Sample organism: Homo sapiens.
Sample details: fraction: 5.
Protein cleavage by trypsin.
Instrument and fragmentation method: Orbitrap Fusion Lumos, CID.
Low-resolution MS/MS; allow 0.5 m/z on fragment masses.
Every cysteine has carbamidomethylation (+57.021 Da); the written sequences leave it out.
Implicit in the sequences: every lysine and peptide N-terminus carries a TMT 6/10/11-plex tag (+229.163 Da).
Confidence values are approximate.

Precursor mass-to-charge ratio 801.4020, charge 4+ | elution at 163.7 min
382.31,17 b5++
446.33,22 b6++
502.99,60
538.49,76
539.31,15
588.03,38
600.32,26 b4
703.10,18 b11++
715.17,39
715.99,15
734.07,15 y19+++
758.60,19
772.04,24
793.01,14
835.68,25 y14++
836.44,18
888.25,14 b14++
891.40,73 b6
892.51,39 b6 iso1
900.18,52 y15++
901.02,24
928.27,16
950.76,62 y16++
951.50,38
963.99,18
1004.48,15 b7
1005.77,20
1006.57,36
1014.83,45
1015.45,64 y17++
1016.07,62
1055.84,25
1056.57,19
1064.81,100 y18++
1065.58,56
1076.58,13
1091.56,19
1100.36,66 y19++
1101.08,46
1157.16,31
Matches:
1. LEAGYQIAVETEQIGQEMLENLSHDR	high
Mods: only the fixed ones | Calculated mass: 3201.5815 Da | Precursor mass error: -0.8 ppm | Matched intensity: 44% | Bond coverage: 10 of 25 | Protein's organism: Homo sapiens | Measured neutral mass: 3201.579 Da